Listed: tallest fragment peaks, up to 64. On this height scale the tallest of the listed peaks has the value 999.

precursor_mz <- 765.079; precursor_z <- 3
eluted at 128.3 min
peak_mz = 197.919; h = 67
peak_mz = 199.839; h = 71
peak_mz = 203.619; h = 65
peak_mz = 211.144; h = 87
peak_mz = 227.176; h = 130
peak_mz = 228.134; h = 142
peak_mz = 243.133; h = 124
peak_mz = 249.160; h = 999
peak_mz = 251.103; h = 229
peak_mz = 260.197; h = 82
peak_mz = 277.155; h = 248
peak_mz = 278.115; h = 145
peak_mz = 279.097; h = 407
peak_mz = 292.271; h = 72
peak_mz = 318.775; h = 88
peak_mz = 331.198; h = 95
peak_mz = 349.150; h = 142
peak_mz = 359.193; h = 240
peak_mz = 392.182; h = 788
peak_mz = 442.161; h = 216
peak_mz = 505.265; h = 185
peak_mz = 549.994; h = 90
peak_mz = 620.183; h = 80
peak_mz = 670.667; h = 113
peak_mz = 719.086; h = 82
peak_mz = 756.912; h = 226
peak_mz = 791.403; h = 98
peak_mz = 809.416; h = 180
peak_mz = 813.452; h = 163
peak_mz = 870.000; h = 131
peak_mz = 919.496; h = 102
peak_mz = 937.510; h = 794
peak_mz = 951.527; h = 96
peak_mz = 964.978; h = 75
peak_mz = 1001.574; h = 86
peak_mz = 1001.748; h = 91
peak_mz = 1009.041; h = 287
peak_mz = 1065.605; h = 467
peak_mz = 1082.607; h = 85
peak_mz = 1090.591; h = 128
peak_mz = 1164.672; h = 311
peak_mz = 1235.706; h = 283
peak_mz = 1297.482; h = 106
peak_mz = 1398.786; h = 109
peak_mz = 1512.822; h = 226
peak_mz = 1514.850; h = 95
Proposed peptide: LYDYLINYAVKPERPVPDK (high)
Modifications: none
Formula: C108H165N25O30
Theoretical neutral mass: 2292.2154 Da
Matched intensity: 77%
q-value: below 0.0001
Protein: Citrate lyase, subunit2 (CT1088, Q8KDG2)
Position in protein: 591-609
Taxon: Chlorobaculum tepidum
Neutral mass: 2292.215 Da
Residues the ladder does not order: L1-Y2, P12-V16, P17-K19
Ion assignments: a2 = 249.160, y8 = 937.510, b3 = 392.182, y9 = 1065.605, internal YD = 279.097, y10 = 1164.672, y17 2+ = 1009.041, y11 = 1235.706, b2 = 277.155, y3 = 359.193, internal YD-CO = 251.103, y13 = 1512.822, y13 2+ = 756.912, internal YDY = 442.161, internal DYLI = 505.265, y14 2+ = 813.452, internal NY = 278.115, internal IN = 228.134, internal NYA = 349.150, y15 2+ = 870.000, internal LI = 227.176, y12 = 1398.786, y8-H2O = 919.496, y16 2+ = 951.527

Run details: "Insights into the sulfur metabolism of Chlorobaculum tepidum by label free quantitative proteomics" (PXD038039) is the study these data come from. Species sampled: Chlorobaculum tepidum TLS. Recorded for this sample: material: whole cell lysate; time: 40 hours post incubation. Protease used: trypsin. The fragments were produced by HCD.